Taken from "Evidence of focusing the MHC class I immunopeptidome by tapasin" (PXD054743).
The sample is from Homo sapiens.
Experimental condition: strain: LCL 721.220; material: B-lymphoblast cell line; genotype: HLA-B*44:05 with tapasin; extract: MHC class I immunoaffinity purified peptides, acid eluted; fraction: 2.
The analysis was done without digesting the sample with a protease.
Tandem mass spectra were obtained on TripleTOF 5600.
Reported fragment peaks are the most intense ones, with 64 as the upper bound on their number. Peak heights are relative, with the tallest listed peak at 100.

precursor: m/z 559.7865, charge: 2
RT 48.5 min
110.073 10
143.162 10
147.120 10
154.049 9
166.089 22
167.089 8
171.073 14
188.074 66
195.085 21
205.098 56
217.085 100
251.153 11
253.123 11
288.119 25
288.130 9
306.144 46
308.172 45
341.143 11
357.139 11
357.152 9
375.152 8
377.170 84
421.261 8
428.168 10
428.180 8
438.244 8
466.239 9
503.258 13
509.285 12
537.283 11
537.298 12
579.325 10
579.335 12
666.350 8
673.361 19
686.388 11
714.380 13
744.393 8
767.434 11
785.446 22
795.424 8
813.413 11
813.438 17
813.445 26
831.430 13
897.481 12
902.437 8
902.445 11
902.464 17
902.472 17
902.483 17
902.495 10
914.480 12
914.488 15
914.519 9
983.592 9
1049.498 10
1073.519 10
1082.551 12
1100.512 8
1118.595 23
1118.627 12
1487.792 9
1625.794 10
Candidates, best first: {"SEASALGHLSF": "very likely"}
Modified residues: none
Elemental formula: C49H75N13O17
Theoretical neutral mass: 1117.5404 Da
Protein: Rho GTPase-activating protein 45 (ARHGAP45, Q92619)
Residues the ladder does not order: S1-E2, L6-G7, H8-L9
Identified fragments:
ion	m/z
b2+	217.09
int(LGH)	308.17
b3+	288.12
y1+	166.09
y6+	673.36
y9+	902.47
y8+	831.43
y4+	503.26
b4-H2O+	357.14
y8-H2O+	813.41
y2+	253.12
imm. H	110.07
y7+	744.39
b4+	375.15
b5-H2O+	428.18